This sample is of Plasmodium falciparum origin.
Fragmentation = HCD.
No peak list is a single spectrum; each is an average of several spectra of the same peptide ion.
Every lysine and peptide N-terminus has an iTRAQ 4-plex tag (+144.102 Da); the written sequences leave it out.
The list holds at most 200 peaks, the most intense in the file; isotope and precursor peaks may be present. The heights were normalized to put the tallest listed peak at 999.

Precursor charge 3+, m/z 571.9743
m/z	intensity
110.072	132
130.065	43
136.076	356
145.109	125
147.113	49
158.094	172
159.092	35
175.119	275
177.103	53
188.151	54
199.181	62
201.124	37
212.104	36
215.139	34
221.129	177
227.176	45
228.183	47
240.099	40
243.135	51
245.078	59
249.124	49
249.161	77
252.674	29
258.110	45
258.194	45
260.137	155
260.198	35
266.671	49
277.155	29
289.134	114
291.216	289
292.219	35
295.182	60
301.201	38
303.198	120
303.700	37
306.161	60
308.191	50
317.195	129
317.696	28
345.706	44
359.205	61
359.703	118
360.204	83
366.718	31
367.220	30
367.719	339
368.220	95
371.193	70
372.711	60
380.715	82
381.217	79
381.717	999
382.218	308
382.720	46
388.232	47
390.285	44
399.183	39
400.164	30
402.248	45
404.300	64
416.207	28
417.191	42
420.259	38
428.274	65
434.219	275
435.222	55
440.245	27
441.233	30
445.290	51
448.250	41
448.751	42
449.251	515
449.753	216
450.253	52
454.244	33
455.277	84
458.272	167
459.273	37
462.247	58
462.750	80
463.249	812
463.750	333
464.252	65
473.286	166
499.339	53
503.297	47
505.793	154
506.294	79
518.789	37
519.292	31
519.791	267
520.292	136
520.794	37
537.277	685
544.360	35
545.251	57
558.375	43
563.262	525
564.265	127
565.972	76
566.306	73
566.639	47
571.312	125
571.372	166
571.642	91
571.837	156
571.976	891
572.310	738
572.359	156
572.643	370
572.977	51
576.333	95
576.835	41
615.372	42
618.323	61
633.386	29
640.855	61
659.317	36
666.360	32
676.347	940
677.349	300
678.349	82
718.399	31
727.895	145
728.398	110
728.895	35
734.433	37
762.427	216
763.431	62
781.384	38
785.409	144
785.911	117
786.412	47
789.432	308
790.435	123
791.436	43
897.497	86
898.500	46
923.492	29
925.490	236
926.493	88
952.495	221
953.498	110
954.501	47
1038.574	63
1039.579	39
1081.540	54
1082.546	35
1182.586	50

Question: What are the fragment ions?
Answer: 175.12 is y(1), 306.16 is y(2), 434.22 is y(3), 563.26 is y(4), 676.35 is y(5), 789.43 is y(6), 952.50 is y(7), 1081.54 is y(8), 1182.59 is y(9), 727.90 is y(10) 2+, 260.14 is b(1), 266.67 is b(2) 2+, 633.39 is b(3), 317.20 is b(3) 2+, 762.43 is b(4), 381.72 is b(4) 2+, 925.49 is b(5), 463.25 is b(5) 2+, 1038.57 is b(6), 519.79 is b(6) 2+, 576.33 is b(7) 2+, 640.86 is b(8) 2+, 158.09 is y(1)-NH3, 289.13 is y(2)-NH3, 416.21 is y(3)-H2O, 417.19 is y(3)-NH3, 545.25 is y(4)-H2O, 659.32 is y(5)-NH3, 615.37 is b(3)-H2O, 308.19 is b(3)-H2O 2+, 372.71 is b(4)-H2O 2+, 454.24 is b(5)-H2O 2+, 734.43 is a(4), 897.50 is a(5), 565.97 is parent-H2O 3+, 571.98 is parent 3+, 199.18 is internal-IL-CO, 215.14 is internal-LE-CO, 227.18 is internal-IL, 240.10 is internal-EQ-H2O, 243.14 is internal-LE, 249.16 is internal-YI-CO, 258.11 is internal-EQ, 277.16 is internal-YI, 371.19 is internal-LEQ, 503.30 is internal-KTE, 666.36 is internal-KTEY, 136.08 is Imm-Y, 145.11 is cleaved tag, 317.70 is b(3) 2+ iso1, 382.22 is b(4) 2+ iso1, 382.72 is b(4) 2+ iso2, 435.22 is y(3) iso1, 463.75 is b(5) 2+ iso1, 464.25 is b(5) 2+ iso2, 520.29 is b(6) 2+ iso1, 520.79 is b(6) 2+ iso2, 564.27 is y(4) iso1, 566.31 is parent-H2O 3+ iso1, 566.64 is parent-H2O 3+ iso2, 572.31 is parent 3+ iso1, 572.64 is parent 3+ iso2, 572.98 is parent 3+ iso3, 576.84 is b(7) 2+ iso1, 677.35 is y(5) iso1, 678.35 is y(5) iso2, 728.40 is y(10) 2+ iso1, 728.90 is y(10) 2+ iso2, 763.43 is b(4) iso1, 790.44 is y(6) iso1, 791.44 is y(6) iso2, 898.50 is a(5) iso1, 926.49 is b(5) iso1, 953.50 is y(7) iso1, 954.50 is y(7) iso2, 1039.58 is b(6) iso1, 1082.55 is y(8) iso1

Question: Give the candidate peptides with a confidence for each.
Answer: DKTEYILEQMR, probability 99%

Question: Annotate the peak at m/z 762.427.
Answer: The peak at m/z 762.427 belongs to b(4), i.e. the first 4 residues (DKTE), charge 1+.